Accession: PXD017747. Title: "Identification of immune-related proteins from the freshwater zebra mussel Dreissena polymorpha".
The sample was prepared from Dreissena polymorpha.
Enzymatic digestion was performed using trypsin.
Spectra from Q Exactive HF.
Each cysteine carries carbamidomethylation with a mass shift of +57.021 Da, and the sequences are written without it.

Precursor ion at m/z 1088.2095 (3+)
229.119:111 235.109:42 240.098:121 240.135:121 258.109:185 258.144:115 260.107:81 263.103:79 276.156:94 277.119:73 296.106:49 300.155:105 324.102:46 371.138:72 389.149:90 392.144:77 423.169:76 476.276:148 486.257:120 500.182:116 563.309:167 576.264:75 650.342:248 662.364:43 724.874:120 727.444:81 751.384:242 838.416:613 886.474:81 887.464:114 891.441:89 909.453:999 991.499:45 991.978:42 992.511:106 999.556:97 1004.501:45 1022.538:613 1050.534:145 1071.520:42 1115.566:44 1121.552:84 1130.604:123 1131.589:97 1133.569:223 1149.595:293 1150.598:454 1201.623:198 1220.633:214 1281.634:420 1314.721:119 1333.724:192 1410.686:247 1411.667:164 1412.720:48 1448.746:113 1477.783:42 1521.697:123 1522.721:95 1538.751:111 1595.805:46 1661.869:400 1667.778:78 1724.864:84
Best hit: DIKEKLCYVALDFEQEMQIASTSSSLEK (fairly confident, 90%)
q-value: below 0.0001 | From protein: Actin (DPMN_090958, A0A9D4QYS5) | Protein positions: 212-239 | Taxon: Dreissena polymorpha | Neutral mass: 3261.607 Da | Residues whose order the peaks leave open: D1-I2, K3-E4, K5-L6, S25-L26, E27-K28
Peak labels:
| m/z | ion |
|---|---|
| 229.119 | b2 |
| 235.109 | DF-28 internal |
| 240.098 | EQ-18 internal |
| 258.109 | EQ internal |
| 258.144 | y2-18 |
| 260.107 | MQ internal |
| 263.103 | DF internal |
| 276.156 | y2 |
| 277.119 | FE internal |
| 296.106 | CY-28 internal |
| 300.155 | ALD internal |
| 324.102 | CY internal |
| 371.138 | QEM-18 internal |
| 389.149 | QEM internal |
| 392.144 | DFE internal |
| 423.169 | CYV internal |
| 476.276 | y4 |
| 486.257 | b4 |
| 563.309 | y5 |
| 650.342 | y6 |
| 724.874 | b12^2+ |
| 727.444 | b6 |
| 751.384 | y7 |
| 838.416 | y8 |
| 887.464 | b7 |
| 891.441 | y9-18 |
| 909.453 | y9 |
| 991.499 | b16^2+ |
| 1022.538 | y10 |
| 1050.534 | b8 |
| 1131.589 | b9-18 |
| 1133.569 | y11-17 |
| 1149.595 | b9 |
| 1150.598 | y11 |
| 1220.633 | b10 |
| 1281.634 | y12 |
| 1333.724 | b11 |
| 1410.686 | y13 |
| 1448.746 | b12 |
| 1521.697 | y14-17 |
| 1538.751 | y14 |
| 1595.805 | b13 |
| 1667.778 | y15 |
| 1724.864 | b14 |